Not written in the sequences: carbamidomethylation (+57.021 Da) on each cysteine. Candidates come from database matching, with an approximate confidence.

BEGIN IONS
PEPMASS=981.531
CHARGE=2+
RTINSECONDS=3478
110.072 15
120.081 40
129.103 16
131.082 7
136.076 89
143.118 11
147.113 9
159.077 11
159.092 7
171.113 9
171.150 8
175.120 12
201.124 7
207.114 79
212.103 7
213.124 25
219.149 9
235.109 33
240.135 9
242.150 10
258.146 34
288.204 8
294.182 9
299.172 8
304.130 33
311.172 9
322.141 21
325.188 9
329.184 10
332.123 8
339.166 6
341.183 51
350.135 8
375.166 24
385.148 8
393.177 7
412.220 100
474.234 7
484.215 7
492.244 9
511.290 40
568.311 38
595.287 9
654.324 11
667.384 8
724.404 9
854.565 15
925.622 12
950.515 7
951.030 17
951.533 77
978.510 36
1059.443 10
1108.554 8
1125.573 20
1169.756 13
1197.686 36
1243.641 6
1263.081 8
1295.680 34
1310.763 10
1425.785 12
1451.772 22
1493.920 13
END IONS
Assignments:
110.072	imm H
120.081	imm F
213.124	b2
299.172	int. QAV
325.188	int. PNL
341.183	b3
385.148	y3
412.220	b4
484.215	y4
511.290	b5
568.311	b6
654.324	y6
667.384	b7
724.404	b8
978.510	y9
1108.554	y10-NH3
1125.573	y10
1295.680	y12
1451.772	y14
Call: [Acetyl]-GLQAVGVGIFPNLGLVNHD
Estimated confidence: secure
Not ruled out: none
Mods: acetylation on the N-terminus; Matched intensity: 39%; Backbone bonds with an ion: 12 of 18; Protein's organism: Homo sapiens

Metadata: Derived from Homo sapiens. Fragmentation was done with HCD.